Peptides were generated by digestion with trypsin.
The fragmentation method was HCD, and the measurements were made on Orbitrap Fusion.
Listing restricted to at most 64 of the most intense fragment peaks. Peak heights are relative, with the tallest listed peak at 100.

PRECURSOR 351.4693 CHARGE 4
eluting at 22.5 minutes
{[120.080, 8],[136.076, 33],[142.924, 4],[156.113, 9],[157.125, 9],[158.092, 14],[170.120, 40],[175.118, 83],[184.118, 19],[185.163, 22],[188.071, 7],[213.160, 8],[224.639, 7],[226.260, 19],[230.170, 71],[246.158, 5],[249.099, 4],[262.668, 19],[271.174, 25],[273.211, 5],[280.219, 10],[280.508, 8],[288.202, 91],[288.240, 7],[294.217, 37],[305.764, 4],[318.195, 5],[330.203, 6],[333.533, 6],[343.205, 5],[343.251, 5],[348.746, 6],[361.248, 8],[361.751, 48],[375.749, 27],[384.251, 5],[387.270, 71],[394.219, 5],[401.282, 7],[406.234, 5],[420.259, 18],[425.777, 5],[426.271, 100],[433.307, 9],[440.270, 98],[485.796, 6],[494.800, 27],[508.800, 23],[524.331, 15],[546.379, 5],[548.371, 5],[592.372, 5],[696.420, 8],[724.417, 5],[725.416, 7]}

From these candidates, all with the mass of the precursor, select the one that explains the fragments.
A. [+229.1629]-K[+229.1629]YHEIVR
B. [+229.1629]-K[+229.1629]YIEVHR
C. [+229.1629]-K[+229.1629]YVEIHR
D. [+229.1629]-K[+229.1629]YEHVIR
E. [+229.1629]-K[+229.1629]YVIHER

Select D ([+229.1629]-K[+229.1629]YEHVIR).

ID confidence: 99%
Annotated peaks: 136.08 [Imm-Y], 158.09 [y1-NH3], 175.12 [y1], 185.16 [internal VI-CO], 213.16 [internal VI], 230.17 [whole tag], 262.67 [y4(2+)], 271.17 [y2-NH3], 288.20 [y2], 294.22 [b1(2+)], 375.75 [b2(2+)], 387.27 [y3], 440.27 [b3(2+)], 508.80 [b4(2+)], 524.33 [y4]